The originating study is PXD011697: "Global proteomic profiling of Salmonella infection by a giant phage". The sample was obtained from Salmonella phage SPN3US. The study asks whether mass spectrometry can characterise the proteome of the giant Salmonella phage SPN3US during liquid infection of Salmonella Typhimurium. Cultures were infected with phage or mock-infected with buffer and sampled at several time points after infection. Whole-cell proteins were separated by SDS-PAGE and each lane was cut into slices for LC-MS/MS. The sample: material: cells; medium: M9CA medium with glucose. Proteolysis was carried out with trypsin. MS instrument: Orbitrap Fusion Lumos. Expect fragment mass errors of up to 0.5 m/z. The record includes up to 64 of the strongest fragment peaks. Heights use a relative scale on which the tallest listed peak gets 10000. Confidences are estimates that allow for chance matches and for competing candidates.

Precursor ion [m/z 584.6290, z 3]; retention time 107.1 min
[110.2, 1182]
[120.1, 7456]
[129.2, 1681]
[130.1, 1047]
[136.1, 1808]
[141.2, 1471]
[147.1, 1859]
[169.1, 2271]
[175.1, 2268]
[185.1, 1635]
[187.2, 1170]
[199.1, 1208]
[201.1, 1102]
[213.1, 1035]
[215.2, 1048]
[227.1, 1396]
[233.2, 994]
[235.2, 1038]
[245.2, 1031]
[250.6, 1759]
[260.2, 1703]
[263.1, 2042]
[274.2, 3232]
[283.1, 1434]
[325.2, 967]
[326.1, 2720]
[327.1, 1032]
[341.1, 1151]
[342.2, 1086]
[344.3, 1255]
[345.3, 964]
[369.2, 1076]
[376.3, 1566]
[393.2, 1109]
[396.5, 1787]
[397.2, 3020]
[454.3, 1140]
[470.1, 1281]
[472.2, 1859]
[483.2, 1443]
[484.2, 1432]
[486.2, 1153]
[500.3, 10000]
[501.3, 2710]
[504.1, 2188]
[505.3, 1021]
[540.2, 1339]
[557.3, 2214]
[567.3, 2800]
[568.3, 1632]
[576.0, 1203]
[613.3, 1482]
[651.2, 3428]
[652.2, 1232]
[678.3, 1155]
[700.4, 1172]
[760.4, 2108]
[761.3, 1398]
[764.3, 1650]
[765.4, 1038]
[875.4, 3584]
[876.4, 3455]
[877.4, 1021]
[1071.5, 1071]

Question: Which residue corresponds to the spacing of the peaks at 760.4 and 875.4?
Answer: The spacing of 115.0 matches aspartate (D), whose residue mass is 115.0.

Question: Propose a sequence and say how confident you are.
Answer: DM(ox)LQM(ox)LIDFLPEVR, 0.99

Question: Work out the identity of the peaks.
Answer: 120.1 -> imm F | 175.1 -> y1+ | 250.6 -> y4++ | 263.1 -> b2+ | 274.2 -> y2+ | 483.2 -> y4-NH3+ | 500.3 -> y4+ | 501.3 -> y4+ M+1 | 504.1 -> b4+ | 613.3 -> y5+ | 651.2 -> b5+ | 652.2 -> b5+ M+1 | 760.4 -> y6+ | 764.3 -> b6+ | 765.4 -> b6+ M+1 | 875.4 -> y7+

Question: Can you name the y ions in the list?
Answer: y1, y2, y4, y5, y6 and y7.